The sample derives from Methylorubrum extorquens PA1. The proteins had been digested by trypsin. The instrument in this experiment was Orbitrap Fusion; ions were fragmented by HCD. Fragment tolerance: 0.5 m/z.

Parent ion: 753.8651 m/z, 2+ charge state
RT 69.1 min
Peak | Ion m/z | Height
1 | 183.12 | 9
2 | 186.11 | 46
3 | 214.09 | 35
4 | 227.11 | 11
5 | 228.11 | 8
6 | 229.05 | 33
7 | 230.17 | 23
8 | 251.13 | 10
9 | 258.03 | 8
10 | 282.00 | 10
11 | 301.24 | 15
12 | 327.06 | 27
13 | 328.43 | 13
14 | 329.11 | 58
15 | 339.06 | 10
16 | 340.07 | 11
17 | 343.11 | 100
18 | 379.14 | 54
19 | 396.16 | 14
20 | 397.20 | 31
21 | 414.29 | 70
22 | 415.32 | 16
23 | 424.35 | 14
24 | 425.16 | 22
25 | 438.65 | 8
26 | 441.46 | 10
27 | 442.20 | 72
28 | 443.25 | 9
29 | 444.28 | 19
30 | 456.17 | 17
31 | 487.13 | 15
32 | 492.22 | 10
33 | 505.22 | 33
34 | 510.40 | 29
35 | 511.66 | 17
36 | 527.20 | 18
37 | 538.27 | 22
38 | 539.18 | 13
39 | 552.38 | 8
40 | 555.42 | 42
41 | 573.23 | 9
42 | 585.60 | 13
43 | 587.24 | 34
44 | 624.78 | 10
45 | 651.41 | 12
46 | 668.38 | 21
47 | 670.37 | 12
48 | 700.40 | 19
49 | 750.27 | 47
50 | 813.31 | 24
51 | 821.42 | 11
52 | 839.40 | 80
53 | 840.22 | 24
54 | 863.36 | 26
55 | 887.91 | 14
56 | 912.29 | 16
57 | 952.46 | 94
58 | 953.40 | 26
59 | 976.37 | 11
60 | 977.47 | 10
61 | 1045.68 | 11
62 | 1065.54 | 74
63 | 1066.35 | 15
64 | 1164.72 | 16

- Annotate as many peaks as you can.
  505.22 y4, 839.40 y7, 952.46 y8, 1065.54 y9, 1164.72 y10, 229.05 b2, 343.11 b3, 442.20 b4, 555.42 b5, 425.16 b4-NH3, 538.27 b5-NH3, 651.41 b6-NH3, 414.29 a4, 668.38 b6 or y5, 821.42 b8-H2O or y7-H2O, 443.25 b4 isotope, 840.22 y7 isotope, 953.40 y8 isotope, 1066.35 y9 isotope

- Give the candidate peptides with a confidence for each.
  LDNVLLGNYHDYA (very strong)

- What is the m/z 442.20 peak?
  For m/z 442.20, the assignment is b4: the first 4 residues (LDNV), charge 1+.

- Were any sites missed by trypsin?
  No missed cleavages.

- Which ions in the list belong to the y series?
  y4, y7, y8, y9 and y10.